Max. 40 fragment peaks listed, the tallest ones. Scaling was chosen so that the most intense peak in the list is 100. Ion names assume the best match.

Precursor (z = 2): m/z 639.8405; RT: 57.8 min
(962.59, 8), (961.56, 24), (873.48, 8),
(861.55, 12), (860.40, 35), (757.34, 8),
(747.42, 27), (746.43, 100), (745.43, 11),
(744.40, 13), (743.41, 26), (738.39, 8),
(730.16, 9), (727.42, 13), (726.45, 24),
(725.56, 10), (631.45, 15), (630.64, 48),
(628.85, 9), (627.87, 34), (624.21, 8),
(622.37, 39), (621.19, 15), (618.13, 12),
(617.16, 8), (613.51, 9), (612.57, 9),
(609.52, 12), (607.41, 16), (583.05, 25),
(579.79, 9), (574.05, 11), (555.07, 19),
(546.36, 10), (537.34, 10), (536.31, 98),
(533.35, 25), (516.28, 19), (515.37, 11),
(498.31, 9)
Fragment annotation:
  536.31 y4
  746.43 y6 +PL
  860.40 y7 +N
  961.56 y8 +T
  555.07 y9++ +F
  533.35 b5
  743.41 b7 +PL
  515.37 b5-H2O
  516.28 b5-NH3
  726.45 b7-NH3
  630.64 precursor-H2O++
  537.34 y4 iso1
  727.42 b7-NH3 iso1
  744.40 b7 iso1
  747.42 y6 iso1
  861.55 y7 iso1
  962.59 y8 iso1
Candidate: LGFTNPLPYEK 99%
Chemical formula: C61H91N13O17
Theoretical neutral mass: 1277.6656 Da
Error: +0.7 ppm
Cleavages seen: 5 of 10
Protein match: Indolepyruvate oxidoreductase subunit IorA (iorA, A0AAX3GY19)
Protein positions: 255-265
Organism: Clostridioides difficile
Neutral mass: 1277.666 Da
Residues the ladder does not order: L1-G2, P6-L7, P8-K11

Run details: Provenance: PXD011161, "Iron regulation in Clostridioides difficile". The specimen is from Clostridioides difficile 050-P50-2011. Sample conditions: material: cells (cytoplasmic proteome); genotype: wild type; treatment: low iron; dose: 0.2 µM iron; time: exponential growth phase; medium: Clostridium difficile minimal medium (CDMM). Protein cleavage by trypsin. Spectra from LTQ Orbitrap Elite, fragmentation method CID. MS2 resolution: low (0.5 m/z tolerance).